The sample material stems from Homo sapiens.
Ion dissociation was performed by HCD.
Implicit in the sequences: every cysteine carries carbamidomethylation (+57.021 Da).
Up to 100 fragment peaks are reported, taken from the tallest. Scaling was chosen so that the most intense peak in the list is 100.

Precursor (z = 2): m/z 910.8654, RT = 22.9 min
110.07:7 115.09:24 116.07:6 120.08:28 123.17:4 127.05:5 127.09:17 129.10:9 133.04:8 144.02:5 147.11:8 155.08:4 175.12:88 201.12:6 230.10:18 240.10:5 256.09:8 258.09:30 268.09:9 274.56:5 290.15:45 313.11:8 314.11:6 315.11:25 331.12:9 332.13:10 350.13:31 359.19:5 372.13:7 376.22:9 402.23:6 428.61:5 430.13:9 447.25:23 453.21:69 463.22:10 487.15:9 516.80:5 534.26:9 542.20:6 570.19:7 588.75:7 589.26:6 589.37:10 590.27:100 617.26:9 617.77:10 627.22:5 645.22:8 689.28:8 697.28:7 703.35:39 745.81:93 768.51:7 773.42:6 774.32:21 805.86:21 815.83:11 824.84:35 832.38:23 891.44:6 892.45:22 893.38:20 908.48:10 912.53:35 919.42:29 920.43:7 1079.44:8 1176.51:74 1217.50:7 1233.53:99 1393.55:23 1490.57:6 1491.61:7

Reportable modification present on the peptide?
No reportable modification.

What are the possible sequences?
GDTGPCGPCSEIHYDR
Confidence: 0.99

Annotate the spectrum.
{"110.07": "immonium H", "127.09": "internal-GP-CO", "133.04": "immonium C(cam)", "155.08": "internal-GP", "175.12": "y1+", "230.10": "internal-PC-CO", "256.09": "b3-H2O+", "258.09": "internal-PC", "290.15": "y2+", "313.11": "b4-H2O+", "315.11": "internal-GPC", "331.12": "b4+", "372.13": "internal-GPCG", "453.21": "y3+", "570.19": "b6-H2O+", "588.75": "y9++", "590.27": "y4+", "617.26": "y10++", "617.77": "y10++ iso1", "627.22": "b7-H2O+", "645.22": "b7+", "697.28": "y11++", "703.35": "y5+", "745.81": "y12++", "774.32": "y13++", "815.83": "y14-H2O++", "824.84": "y14++", "832.38": "y6+", "919.42": "y7+", "1079.44": "y8+", "1176.51": "y9+", "1233.53": "y10+", "1393.55": "y11+"}

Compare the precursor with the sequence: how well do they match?
Error in ppm: -5.0 (calculated m/z 910.8700).

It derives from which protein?
Alanine--tRNA ligase, cytoplasmic (AARS1, P49588), residues 179 to 194.

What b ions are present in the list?
b4 and b7.

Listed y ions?
y1, y2, y3, y4, y5, y6, y7, y8, y9, y10, y11, y12, y13 and y14.